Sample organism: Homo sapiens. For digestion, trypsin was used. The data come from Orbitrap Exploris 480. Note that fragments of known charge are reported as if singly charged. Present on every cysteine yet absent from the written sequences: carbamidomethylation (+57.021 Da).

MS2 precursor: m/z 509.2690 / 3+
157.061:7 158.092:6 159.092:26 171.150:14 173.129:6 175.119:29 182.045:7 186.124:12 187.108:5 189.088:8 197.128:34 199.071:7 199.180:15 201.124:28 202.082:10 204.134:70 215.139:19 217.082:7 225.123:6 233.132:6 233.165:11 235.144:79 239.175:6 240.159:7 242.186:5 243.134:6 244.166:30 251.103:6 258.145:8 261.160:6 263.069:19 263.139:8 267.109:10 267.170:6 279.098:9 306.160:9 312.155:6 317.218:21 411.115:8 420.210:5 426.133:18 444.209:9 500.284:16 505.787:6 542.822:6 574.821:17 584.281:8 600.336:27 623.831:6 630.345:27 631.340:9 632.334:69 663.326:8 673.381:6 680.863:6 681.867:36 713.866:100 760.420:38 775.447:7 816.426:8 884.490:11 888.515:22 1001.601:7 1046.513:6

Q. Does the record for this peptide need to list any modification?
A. Yes, this peptide carries oxidation on M4.

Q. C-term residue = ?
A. Lysine (K).

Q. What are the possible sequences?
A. VYDM[Oxidation]LKSENLLGK
Estimated confidence: 0.99

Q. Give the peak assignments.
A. y12++ at 713.866, a2 at 235.144, y2 at 204.134, y11++ at 632.334, y7 at 760.420, y12-CH4SO++ at 681.867, y11-CH4SO++ at 600.336, y8 at 888.515, y3 at 317.218, internal DM[Oxidation] at 263.069, internal YDM[Oxidation] at 426.133, y10++ at 574.821, y2-H2O at 186.124, internal YD at 279.098, internal SENL at 444.209, internal SE-CO at 189.088, b2 at 263.139, y9 at 1001.601, internal SE at 217.082, internal SE-H2O at 199.071, y10-CH4SO++ at 542.822, internal YD-CO at 251.103, internal LK at 242.186, y2-NH3 at 187.108

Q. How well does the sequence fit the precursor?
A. With a calculated m/z of 509.2692, the error comes to -0.4 ppm.

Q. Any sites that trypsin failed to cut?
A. 1, located after K6.

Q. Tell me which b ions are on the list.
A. b2.